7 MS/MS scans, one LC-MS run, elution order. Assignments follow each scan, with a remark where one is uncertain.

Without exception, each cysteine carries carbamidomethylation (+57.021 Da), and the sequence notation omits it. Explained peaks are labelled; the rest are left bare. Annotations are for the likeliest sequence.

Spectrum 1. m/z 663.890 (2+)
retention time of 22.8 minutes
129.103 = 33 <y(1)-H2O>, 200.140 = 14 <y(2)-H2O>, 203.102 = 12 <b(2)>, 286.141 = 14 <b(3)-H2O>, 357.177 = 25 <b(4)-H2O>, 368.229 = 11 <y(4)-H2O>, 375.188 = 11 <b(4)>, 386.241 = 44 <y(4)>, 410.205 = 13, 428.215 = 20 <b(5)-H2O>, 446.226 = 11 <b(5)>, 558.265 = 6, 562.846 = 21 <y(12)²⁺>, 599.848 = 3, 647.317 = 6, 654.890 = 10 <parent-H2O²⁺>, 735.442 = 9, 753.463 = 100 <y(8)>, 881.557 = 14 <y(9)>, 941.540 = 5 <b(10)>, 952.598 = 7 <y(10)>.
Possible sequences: {"TTTAAKPAAKPAAK": "90%"}
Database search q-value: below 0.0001; Order not fixed by the main ion series: T3-A4, P7-K10, P11-K14

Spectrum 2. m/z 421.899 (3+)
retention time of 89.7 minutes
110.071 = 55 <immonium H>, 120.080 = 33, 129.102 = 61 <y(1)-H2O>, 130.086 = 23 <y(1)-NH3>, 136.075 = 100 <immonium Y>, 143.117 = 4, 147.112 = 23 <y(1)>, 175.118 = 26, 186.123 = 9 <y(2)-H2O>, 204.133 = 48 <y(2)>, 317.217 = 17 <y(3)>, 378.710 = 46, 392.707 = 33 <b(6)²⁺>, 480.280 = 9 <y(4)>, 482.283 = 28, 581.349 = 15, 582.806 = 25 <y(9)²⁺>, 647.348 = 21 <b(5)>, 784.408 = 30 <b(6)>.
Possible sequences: {"VYRIDHYLGK": "99%"}
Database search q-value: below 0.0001; Order not fixed by the main ion series: Y2-D5

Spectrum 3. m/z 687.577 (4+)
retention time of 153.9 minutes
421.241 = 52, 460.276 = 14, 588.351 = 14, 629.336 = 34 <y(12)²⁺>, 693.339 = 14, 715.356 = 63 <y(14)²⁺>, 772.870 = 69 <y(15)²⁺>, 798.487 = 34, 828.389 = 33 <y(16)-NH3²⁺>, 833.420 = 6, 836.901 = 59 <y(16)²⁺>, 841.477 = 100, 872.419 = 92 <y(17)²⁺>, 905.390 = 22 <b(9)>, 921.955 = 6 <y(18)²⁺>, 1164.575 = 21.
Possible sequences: {"QSDLDAFGAVAQDGDQAGADRLVSQGR": "60%", "another sequence or form": "40%"}

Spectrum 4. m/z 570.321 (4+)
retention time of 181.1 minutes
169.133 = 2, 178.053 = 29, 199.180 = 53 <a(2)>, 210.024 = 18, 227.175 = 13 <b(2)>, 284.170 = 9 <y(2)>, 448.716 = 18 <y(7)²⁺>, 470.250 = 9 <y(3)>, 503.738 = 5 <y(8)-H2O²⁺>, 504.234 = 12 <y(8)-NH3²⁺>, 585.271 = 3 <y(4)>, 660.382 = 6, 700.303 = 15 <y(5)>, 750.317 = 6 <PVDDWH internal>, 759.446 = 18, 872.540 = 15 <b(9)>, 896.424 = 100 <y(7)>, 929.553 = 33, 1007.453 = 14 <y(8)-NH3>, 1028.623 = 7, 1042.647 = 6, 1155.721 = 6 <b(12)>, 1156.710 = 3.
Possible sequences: {"ILGLVPHAAILGVQPVDDWHK": "90%"}
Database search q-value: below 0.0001; Order not fixed by the main ion series: G3-A9, I10-G12, V13-Q14, P15-V16, H20-K21

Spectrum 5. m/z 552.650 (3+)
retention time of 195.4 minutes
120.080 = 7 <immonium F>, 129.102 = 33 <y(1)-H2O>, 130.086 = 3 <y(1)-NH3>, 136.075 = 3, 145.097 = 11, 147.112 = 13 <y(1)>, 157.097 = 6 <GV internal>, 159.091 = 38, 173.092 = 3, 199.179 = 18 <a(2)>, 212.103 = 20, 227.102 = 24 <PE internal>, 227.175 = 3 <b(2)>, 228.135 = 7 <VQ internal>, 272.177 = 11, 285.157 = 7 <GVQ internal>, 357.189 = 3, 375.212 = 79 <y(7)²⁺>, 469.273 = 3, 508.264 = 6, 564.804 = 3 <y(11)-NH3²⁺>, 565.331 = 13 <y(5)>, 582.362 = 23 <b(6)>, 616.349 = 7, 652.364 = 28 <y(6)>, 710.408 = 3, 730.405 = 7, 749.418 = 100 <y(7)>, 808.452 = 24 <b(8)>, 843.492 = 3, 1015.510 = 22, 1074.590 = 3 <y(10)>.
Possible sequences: {"LLGVQAPEVPSFASLK": "90%"}
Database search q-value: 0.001; Order not fixed by the main ion series: G3-A6, P7-E8, F12-L15

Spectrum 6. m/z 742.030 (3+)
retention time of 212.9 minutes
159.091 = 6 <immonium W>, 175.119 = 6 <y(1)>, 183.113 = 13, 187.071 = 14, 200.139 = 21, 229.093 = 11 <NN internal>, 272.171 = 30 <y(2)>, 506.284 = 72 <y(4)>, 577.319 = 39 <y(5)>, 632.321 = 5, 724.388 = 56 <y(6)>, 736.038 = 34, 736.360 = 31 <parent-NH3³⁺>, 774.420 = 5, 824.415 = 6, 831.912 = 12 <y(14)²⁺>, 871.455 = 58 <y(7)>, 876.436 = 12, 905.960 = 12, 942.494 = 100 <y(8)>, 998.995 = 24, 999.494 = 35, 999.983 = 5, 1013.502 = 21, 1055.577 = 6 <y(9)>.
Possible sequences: {"GLNNYWGYNSIAFFAPHPR": "99%"}
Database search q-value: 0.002; Order not fixed by the main ion series: G1-Y5, W6-S10, P16-H17

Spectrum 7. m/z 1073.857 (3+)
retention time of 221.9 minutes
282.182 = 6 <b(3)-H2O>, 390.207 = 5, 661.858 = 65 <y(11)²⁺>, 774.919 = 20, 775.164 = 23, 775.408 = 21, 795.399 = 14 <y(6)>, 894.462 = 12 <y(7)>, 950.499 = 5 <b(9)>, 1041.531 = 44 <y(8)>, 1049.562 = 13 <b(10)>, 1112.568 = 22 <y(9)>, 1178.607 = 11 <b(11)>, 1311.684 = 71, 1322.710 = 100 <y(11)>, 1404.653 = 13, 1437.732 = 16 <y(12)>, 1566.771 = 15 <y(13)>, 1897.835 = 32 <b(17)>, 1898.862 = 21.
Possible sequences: {"VSILHDGVEVESCEVEDPLAFVETFKDR": "90%"}
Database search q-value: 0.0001; Order not fixed by the main ion series: V1-E9, S12-V15, P18-L19, E23-R28

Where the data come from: The analysed material came from Pseudomonas putida KT2440. Sample details: strain: PaW85 (KT2440 isogenic); material: whole cells; genotype: rluA deletion; medium: M9 glucose + casamino acids; time: mid-log phase. Cleavage enzyme: trypsin. The experiment used LTQ Orbitrap XL as its mass spectrometer.